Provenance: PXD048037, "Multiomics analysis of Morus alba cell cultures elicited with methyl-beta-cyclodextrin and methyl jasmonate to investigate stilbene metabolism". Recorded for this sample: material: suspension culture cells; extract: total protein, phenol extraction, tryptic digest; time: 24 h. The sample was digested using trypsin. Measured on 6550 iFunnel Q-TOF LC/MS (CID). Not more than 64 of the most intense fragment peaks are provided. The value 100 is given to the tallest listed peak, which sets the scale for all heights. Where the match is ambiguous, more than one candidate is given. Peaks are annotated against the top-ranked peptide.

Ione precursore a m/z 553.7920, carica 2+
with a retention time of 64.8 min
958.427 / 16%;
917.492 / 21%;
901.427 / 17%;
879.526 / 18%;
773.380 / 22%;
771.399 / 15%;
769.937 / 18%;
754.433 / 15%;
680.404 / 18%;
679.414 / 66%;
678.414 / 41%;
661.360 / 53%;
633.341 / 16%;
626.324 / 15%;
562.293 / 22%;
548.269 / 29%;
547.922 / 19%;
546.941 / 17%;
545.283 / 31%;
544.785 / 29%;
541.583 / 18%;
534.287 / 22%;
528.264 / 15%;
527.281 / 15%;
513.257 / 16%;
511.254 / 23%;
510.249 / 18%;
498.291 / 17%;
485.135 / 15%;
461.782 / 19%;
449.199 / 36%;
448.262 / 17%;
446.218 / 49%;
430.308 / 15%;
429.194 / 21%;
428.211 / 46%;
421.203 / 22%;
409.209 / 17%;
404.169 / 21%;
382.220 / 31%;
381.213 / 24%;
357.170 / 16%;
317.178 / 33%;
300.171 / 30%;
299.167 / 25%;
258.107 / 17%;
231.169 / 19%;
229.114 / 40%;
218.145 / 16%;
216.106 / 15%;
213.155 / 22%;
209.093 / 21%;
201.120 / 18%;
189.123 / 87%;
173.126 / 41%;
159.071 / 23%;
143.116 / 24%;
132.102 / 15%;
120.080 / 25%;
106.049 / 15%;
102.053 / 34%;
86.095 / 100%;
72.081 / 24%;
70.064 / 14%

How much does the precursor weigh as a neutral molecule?
1105.569 Da, which is the difference m/z − 1.00728 multiplied by 2.

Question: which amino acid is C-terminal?
L/I, that is, leucine or isoleucine.

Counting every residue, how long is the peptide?
A total of 10 residues.

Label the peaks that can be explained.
{"imm. L/I": 86.095, "y(2)+": 189.123, "b(6)+": 661.360, "y(4)+": 446.218, "y(4)-H2O+": 428.211, "b(4)+": 449.199, "y(3)+": 317.178, "y(5)+": 545.283, "precursor-H2O++": 544.785, "y(3)-H2O+": 299.167, "imm. V": 72.081, "a(2)+": 143.116, "a(5)+": 534.287, "b(5)+": 562.293, "y(4)-NH3+": 429.194, "b(8)-NH3+": 901.427, "y(1)+": 132.102, "y(5)-H2O+": 527.281, "y(5)-NH3+": 528.264}

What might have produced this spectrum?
{"LGDYLVEQGL": "99%"}

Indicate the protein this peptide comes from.
Profilin (L484_005874, W9R775, Morus notabilis), residues 122 to 131.

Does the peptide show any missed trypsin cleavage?
No missed sites.

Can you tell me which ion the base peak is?
Identity of m/z 86.095: imm. L/I - the immonium ion of leucine or isoleucine.

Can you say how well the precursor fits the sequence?
Error in ppm: +3.5 (calculated m/z 553.7900).